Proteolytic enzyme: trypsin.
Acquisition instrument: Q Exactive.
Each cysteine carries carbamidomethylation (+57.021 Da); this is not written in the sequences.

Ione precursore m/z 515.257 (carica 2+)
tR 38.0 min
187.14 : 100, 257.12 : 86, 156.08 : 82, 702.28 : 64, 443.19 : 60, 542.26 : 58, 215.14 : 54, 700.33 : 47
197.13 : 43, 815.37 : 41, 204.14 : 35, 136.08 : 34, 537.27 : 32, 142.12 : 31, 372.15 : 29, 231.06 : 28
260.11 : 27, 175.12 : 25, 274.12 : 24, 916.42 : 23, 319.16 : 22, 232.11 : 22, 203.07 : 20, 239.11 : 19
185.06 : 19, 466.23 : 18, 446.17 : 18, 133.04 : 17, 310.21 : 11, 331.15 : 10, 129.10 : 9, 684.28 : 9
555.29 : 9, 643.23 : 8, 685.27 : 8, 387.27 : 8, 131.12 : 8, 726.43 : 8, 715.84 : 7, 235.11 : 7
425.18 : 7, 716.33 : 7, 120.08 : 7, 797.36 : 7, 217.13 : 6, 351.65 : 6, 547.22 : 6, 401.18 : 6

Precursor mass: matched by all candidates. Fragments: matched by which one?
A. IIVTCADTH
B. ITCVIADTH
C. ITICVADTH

Option C: ITICVADTH. Matches among the b and y ions: 5 for A, 7 for B and 10 for C.

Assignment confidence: very strong
Identified fragments: 187.14: a2, 257.12: y2, 156.08: y1, 702.28: y6, 443.19: y4, 542.26: y5, 215.14: b2, 197.13: b2-H2O, 815.37: y7, 372.15: y3, 260.11: internal-CV, 274.12: internal-IC, 916.42: y8, 232.11: internal-CV-CO, 239.11: y2-H2O, 446.17: internal-CVAD, 133.04: C(cam) immonium, 310.21: b3-H2O, 331.15: internal-CVA, 684.28: y6-H2O, 425.18: y4-H2O, 797.36: y7-H2O, 351.65: y6²⁺